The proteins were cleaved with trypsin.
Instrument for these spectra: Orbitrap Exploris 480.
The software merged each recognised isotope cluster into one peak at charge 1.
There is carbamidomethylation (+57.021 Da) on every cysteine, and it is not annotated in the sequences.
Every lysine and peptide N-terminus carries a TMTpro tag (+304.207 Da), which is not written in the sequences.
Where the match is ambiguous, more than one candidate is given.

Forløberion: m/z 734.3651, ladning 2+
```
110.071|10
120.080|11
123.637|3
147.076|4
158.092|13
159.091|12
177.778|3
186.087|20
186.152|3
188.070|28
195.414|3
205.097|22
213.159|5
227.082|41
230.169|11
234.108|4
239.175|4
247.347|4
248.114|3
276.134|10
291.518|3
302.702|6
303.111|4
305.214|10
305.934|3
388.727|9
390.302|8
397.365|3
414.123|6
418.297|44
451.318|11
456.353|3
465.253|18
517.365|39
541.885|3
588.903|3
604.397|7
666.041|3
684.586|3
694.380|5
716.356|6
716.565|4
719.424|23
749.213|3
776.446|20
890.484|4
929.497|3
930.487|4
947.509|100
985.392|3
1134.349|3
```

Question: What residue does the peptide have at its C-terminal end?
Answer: Tryptophan (W)

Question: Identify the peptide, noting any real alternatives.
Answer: IVSDGNGMNAW
Est. probability: 99%

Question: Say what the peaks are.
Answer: 947.51 [b7]; 418.30 [b1]; 517.37 [b2]; 719.42 [b4]; 205.10 [y1]; 186.09 [internal-NA]; 776.45 [b5]; 158.09 [internal-NA-28]; 159.09 [W immonium]; 276.13 [y2]; 305.21 [cleaved tag]; 390.30 [a1]; 604.40 [b3]; 930.49 [b7-17]; 890.48 [b6]; 303.11 [internal-NGM]; 929.50 [b7-18]

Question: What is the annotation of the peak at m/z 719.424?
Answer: m/z 719.424 is labelled b4, which refers to the first 4 residues (IVSD), charge 1+.

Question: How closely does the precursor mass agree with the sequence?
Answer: The m/z should be 734.3647 in theory, so the error is +0.5 ppm.

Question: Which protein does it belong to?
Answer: Lysozyme C (LYZ, P00698, Gallus gallus), residues 116 to 126.